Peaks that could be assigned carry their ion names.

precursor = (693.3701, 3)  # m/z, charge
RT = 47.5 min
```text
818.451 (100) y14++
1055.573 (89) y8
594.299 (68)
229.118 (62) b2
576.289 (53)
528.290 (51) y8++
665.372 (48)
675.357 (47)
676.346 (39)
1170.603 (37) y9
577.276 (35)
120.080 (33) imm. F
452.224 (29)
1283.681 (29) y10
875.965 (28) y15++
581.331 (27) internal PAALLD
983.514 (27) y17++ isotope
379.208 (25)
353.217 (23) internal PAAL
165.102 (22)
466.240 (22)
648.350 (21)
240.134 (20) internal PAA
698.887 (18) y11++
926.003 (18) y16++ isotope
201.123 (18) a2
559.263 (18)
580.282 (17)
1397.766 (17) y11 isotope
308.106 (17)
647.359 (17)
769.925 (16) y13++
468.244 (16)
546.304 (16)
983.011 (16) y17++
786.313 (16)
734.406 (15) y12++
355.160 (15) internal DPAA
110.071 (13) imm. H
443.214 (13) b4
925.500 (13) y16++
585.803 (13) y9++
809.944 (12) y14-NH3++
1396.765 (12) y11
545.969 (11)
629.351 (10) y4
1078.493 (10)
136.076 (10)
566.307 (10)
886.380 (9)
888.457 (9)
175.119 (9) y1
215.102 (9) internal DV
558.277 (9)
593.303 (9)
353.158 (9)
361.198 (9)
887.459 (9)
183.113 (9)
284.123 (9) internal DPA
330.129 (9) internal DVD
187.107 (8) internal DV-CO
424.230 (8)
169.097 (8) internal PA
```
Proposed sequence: IDVDPAALLDPSNKFH(cam)LR (0.70)
Observed mass: 2077.088 Da

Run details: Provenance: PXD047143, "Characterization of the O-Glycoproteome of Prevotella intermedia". Sample source (organism): Prevotella intermedia ATCC 25611 = DSM 20706. For digestion, trypsin was used. The peptides were measured on Orbitrap Fusion Lumos.